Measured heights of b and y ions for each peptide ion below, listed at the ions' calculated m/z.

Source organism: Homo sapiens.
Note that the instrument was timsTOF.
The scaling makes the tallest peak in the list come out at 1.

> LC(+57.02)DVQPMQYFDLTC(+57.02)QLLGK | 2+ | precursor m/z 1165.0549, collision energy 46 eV
1357.68 / 0.47 y11, 1194.62 / 0.41 y10, 1047.55 / 0.32 y9, 844.37 / 0.24 b7, 819.44 / 0.84 y7, 718.39 / 0.58 y6, 616.28 / 0.49 b5, 488.22 / 1.00 b4
389.15 / 0.31 b3

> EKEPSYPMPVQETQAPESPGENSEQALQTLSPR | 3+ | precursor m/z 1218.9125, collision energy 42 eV
1541.70 / 0.44 b28++, 1477.67 / 0.36 b27++, 1461.20 / 0.55 y27++, 1415.65 / 0.21 b12, 970.47 / 0.38 y18++, 885.52 / 0.87 y8, 831.39 / 1.00 b7, 822.88 / 0.38 b14++
813.91 / 0.52 y15++, 734.34 / 0.47 b6, 701.39 / 0.62 y6, 573.34 / 0.66 y5, 472.29 / 0.85 y4

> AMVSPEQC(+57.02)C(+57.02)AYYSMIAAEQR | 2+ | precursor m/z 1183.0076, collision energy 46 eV
1622.68 / 0.51 y13, 1231.58 / 0.39 y10, 1068.51 / 0.58 y9, 905.45 / 0.65 y8, 687.38 / 1.00 y6, 615.28 / 0.39 b6, 574.29 / 0.73 y5, 503.26 / 0.57 y4
432.22 / 0.39 y3

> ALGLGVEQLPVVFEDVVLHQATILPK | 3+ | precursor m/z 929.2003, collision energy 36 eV
1567.84 / 0.04 b15, 1462.83 / 0.05 y13, 1333.78 / 0.05 y12, 1323.77 / 0.05 b13, 1301.24 / 0.17 y24++, 1272.73 / 0.11 y23++, 1271.72 / 0.06 b24++, 1218.76 / 0.04 y11
1216.18 / 0.67 y22++, 1215.18 / 0.12 b23++, 1187.67 / 0.13 y21++, 1176.70 / 0.06 b12, 1158.63 / 0.05 b22++, 1138.14 / 0.19 y20++, 1119.69 / 0.08 y10, 1108.11 / 0.13 b21++
1077.63 / 0.07 b11, 1073.62 / 0.58 y19++, 1072.59 / 0.07 b20++, 1020.62 / 0.07 y9, 1009.59 / 0.35 y18++, 1008.56 / 0.15 b19++, 978.56 / 0.11 b10, 953.05 / 1.00 y17++
907.54 / 0.20 y8, 904.52 / 0.08 y16++, 881.51 / 0.39 b9, 854.99 / 0.07 y15++, 805.45 / 0.11 y14++, 770.48 / 0.08 y7, 768.43 / 0.36 b8, 731.92 / 0.16 y13++
667.40 / 0.11 y12++, 642.42 / 0.04 y6, 640.37 / 0.44 b7, 609.88 / 0.07 y11++, 571.38 / 0.10 y5, 560.35 / 0.13 y10++, 511.32 / 0.94 b6, 510.81 / 0.18 y9++
470.33 / 0.10 y4, 454.27 / 0.11 y8++, 412.26 / 0.09 b5, 357.25 / 0.23 y3, 355.23 / 0.40 b4, 244.17 / 0.11 y2, 242.15 / 0.28 b3

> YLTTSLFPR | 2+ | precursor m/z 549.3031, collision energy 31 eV
934.54 / 0.16 y8, 821.45 / 1.00 y7, 720.40 / 0.35 y6, 619.36 / 0.49 y5, 532.32 / 0.33 y4, 419.24 / 0.41 y3, 378.20 / 0.22 b3